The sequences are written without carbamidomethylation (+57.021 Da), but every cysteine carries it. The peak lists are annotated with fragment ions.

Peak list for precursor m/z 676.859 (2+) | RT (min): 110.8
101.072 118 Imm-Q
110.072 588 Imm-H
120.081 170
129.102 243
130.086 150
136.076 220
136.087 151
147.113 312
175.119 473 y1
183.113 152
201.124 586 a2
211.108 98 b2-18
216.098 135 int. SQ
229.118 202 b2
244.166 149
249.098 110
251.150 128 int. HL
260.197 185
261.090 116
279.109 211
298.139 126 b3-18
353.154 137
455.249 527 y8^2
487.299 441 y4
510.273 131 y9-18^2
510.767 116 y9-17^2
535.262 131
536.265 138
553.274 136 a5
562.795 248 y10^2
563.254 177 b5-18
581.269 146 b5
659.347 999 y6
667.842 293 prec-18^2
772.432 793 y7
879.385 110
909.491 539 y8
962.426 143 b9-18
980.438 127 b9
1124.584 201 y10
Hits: {"EVSQHLGDNVVR": 0.90}
PTMs: none; Elemental formula: C56H93N19O20; Calculated mass: 1351.6844 Da; Intensity explained: 74%; Bond coverage: 7 of 11; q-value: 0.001; Organism: Caenorhabditis elegans; Neutral mass: 1351.703 Da; Stretches of unproven order: E1-V2, S3-Q4, G7-D8

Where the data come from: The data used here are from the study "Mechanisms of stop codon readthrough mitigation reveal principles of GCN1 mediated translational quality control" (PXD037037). The study covers Caenorhabditis elegans and Homo sapiens. Proteolysis: trypsin. Tandem mass spectra were obtained on Q Exactive HF by means of HCD fragmentation.